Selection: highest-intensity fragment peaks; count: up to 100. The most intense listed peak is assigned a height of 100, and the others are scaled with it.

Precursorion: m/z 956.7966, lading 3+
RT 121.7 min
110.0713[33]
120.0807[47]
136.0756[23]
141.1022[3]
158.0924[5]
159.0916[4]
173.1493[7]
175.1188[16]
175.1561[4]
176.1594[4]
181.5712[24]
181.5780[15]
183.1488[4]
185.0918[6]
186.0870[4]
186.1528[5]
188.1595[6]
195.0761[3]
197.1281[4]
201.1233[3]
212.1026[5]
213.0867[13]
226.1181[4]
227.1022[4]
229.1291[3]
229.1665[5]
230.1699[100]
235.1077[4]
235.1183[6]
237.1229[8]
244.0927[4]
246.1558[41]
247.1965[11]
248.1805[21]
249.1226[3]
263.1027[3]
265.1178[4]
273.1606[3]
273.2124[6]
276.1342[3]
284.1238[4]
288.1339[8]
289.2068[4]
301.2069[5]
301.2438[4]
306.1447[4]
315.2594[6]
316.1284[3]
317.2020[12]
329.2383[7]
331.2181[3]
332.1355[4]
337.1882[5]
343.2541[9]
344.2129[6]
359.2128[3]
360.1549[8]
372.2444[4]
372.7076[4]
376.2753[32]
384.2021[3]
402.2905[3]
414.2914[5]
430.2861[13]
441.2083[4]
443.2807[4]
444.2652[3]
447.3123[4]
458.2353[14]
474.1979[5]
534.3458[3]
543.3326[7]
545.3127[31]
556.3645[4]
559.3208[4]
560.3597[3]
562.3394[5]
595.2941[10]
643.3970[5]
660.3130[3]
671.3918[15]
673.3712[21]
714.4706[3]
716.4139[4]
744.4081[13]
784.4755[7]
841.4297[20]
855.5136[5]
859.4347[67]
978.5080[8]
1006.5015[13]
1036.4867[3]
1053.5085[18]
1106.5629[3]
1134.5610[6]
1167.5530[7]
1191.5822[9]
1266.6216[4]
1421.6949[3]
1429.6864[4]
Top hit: (tmt)-SIDQADFQGFTYVNPDFVHPDAR (99%)
Mods: a TMT 6/10/11-plex tag on the N-terminus
Monoisotopic mass: 2867.3718 Da
Matched intensity: 67%
Bonds covered: 18 of 22
Species: Mus musculus
Observed mass: 2867.368 Da
Ions assigned:
110.0713	immonium H
120.0807	immonium F
136.0756	immonium Y
158.0924	y1-NH3
175.1188	y1
185.0918	internal PD-CO
186.0870	internal QG
212.1026	internal NP
213.0867	internal PD
229.1291	y2-NH3
230.1699	intact tag
235.1077	internal DF-CO
235.1183	internal HP
237.1229	internal TY-CO
244.0927	internal DQ
246.1558	y2
249.1226	internal FT
263.1027	internal DF
265.1178	internal TY
276.1342	internal FQ
284.1238	internal PDA
288.1339	internal GFT-H2O
289.2068	a1
306.1447	internal GFT
317.2020	b1
360.1549	internal PDF
384.2021	internal FVH
402.2905	a2
430.2861	b2
441.2083	y4-NH3
458.2353	y4
474.1979	internal NPDF
545.3127	b3
595.2941	y5
673.3712	b4
716.4139	a5
744.4081	b5
841.4297	y7
859.4347	b6
978.5080	a7
1006.5015	b7
1036.4867	y9-NH3
1053.5085	y9
1106.5629	a8
1134.5610	b8
1167.5530	y10
1191.5822	b9
1266.6216	y11
1421.6949	b11-H2O
1429.6864	y12

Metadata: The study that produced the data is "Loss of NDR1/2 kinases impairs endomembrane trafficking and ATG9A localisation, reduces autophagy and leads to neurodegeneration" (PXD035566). The biological source of the sample is Mus musculus. Peptides were generated by digestion with trypsin. How were the spectra acquired? On Orbitrap Eclipse, using HCD.